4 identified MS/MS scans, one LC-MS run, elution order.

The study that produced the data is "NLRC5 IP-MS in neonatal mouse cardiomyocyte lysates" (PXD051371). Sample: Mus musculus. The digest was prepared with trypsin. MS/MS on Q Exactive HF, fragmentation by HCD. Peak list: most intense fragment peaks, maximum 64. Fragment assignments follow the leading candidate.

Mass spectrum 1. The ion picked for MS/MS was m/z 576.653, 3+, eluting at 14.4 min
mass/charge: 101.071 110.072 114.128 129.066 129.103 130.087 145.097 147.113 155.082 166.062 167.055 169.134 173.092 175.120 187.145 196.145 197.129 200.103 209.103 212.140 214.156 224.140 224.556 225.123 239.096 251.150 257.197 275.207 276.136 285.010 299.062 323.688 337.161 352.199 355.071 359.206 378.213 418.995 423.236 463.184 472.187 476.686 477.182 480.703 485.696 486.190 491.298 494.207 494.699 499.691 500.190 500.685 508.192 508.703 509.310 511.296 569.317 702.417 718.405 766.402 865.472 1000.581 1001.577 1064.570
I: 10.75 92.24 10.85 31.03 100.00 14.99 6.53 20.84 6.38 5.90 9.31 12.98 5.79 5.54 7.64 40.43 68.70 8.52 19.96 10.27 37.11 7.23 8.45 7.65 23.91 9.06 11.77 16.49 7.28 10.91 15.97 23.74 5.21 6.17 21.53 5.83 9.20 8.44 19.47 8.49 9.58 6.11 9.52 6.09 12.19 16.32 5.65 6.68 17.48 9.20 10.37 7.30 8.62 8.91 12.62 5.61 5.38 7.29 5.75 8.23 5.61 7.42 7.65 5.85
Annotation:
  147.113 y1 +K
  275.207 y2 +K
  766.402 y6
  865.472 y7 +V
  1064.570 y9 +AQ
  129.103 y1-H2O
  130.087 y1-NH3
  257.197 y2-H2O
  224.140 b2-H2O
  225.123 b2-NH3
  509.310 b5-H2O
  323.688 b6-H2O^2
  359.206 b7-H2O^2
  423.236 b8-H2O^2
  101.071 a1
  214.156 a2
  337.161 internal HAQ
  463.184 internal VTDM(ox)
  110.072 imm(H)
Proposed sequence: QIATLHAQVTDM(ox)KKK (confidence 90%)
Calculated monoisotopic mass: 1726.9400 Da | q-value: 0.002 | Order taken from the database: Q1-H6, A7-Q8, T10-K13

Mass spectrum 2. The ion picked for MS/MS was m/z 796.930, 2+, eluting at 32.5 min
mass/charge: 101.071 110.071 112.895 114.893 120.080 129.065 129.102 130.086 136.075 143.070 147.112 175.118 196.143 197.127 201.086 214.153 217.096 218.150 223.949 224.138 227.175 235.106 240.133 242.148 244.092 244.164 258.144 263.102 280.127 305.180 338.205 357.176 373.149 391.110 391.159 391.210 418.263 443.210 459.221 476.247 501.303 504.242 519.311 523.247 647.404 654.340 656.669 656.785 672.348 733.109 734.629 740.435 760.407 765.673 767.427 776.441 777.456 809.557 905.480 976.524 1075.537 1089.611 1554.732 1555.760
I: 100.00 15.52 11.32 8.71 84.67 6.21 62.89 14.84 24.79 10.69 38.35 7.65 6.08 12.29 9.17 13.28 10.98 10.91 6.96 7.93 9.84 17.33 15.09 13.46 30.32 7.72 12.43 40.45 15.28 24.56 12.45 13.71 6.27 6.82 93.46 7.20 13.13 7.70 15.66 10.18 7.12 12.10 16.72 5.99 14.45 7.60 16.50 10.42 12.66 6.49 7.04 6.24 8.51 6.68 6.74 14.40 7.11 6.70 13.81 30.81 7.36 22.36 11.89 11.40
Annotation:
  147.112 y1 +K
  218.150 y2 +A
  305.180 y3 +S
  418.263 y4 +I
  519.311 y5 +T
  647.404 y6 +K
  776.441 y7 +E
  905.480 y8 +E
  976.524 y9 +A
  1089.611 y10 +L
  263.102 b2 +FD
  391.159 b3 +Q
  504.242 b4 +L
  129.102 y1-H2O
  130.086 y1-NH3
  501.303 y5-H2O
  373.149 b3-H2O
  235.106 a2
  476.247 a4
  201.086 internal AE
  214.153 internal QL-CO
  227.175 internal LL
  240.133 internal EK-H2O
  242.148 internal QL
  244.092 internal DQ
  258.144 internal EK
  357.176 internal DQL
  443.210 internal LAEE
  101.071 imm(Q)
  120.080 imm(F)
Proposed sequence: FDQLLAEEKTISAK (confidence 99%)
Calculated monoisotopic mass: 1591.8457 Da | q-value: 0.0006 | Order taken from the database: F1-D2

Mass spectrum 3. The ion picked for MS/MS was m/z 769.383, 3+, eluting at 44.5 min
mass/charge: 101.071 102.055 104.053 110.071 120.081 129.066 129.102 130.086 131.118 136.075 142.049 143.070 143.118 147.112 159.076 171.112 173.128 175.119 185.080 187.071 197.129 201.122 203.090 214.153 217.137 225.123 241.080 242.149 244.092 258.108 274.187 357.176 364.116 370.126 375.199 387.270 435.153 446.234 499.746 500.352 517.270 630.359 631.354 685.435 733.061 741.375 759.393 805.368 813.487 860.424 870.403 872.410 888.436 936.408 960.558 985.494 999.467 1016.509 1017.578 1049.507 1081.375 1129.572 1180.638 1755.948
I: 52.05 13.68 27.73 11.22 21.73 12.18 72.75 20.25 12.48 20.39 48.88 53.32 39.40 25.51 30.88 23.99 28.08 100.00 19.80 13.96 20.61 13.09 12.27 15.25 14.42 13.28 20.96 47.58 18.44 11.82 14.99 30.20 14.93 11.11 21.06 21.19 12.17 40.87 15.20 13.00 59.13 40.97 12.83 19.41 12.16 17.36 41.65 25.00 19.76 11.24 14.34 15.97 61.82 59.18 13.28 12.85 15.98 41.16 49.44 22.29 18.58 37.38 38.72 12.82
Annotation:
  175.119 y1 +R
  375.199 y3 +AE
  446.234 y4 +A
  517.270 y5 +A
  630.359 y6 +L
  759.393 y7 +E
  888.436 y8 +E
  1016.509 y9 +Q
  1129.572 y10 +L
  805.368 b7
  936.408 b8 +M
  1049.507 b9 +I
  741.375 y7-H2O
  999.467 y9-NH3
  499.746 y9-H2O^2
  872.410 b8-CH4SO
  985.494 b9-CH4SO
  364.116 internal SM(ox)E
  435.153 internal SM(ox)EA
  101.071 imm(Q)
  102.055 imm(E)
  104.053 imm(M)
Proposed sequence: LKSM(ox)EAEMIQLQEELAAAER (confidence 95%) or LKSMEAEM(ox)IQLQEELAAAER (confidence 5%)
These differ only in where the modification sits.
Calculated monoisotopic mass: 2305.1294 Da | Order taken from the database: L1-E7, A18-E19

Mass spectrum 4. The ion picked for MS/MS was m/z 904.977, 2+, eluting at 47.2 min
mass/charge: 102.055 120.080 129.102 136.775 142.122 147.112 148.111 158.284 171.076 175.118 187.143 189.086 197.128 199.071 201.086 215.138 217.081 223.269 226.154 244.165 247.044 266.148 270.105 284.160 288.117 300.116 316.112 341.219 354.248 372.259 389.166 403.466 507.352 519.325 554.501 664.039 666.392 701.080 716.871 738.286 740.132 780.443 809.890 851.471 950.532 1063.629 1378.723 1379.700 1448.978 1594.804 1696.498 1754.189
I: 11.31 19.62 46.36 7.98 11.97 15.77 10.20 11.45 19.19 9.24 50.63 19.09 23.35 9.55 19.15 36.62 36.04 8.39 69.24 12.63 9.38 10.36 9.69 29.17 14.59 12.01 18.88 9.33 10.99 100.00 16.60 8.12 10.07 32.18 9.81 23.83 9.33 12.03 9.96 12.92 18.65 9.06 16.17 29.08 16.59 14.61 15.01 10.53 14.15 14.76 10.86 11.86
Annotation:
  147.112 y1 +K
  372.259 y3 +PK
  519.325 y4 +F
  666.392 y5 +F
  780.443 y6 +N
  851.471 y7 +A
  950.532 y8 +V
  1063.629 y9 +L
  1378.723 y12 +AED
  1594.804 y14 +SE
  215.138 b2 +IT
  129.102 y1-H2O
  354.248 y3-H2O
  197.128 b2-H2O
  284.160 b3-H2O
  187.143 a2
  171.076 internal TS-H2O
  189.086 internal TS
  199.071 internal SE-H2O
  201.086 internal EA
  217.081 internal SE
  226.154 internal PK
  270.105 internal SEA-H2O
  288.117 internal SEA
  316.112 internal AED
  389.166 internal TSEA
  102.055 imm(E)
  120.080 imm(F)
Proposed sequence: ITSEAEDLVANFFPKK (confidence 99%)
Calculated monoisotopic mass: 1807.9356 Da | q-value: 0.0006 | Order taken from the database: I1-T2, S3-E4, A5-D7, P14-K15